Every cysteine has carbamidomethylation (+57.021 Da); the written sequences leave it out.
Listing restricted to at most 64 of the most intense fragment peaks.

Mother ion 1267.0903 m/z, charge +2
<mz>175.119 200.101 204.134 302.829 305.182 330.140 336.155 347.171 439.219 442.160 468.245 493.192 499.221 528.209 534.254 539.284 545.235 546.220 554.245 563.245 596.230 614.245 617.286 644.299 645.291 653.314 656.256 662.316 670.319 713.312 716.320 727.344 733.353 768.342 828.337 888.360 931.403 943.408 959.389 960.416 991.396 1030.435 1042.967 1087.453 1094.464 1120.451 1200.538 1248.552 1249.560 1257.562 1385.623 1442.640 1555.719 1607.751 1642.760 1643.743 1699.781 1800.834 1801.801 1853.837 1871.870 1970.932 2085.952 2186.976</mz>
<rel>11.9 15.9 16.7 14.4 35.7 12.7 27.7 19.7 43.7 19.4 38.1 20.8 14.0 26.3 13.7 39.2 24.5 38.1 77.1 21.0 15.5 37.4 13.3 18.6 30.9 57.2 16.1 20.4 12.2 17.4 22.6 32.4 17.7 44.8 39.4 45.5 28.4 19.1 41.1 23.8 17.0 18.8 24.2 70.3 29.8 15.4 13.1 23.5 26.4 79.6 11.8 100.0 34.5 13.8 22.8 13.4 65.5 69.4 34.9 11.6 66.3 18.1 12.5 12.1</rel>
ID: unassigned
Precursor neutral mass: 2532.166 Da

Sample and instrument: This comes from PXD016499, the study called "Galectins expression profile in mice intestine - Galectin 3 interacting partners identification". Sample species: Mus musculus. The sample: strain: C57BL/6; material: jejunum enterocytes. Digestion: trypsin. For these spectra the fragmentation method was HCD.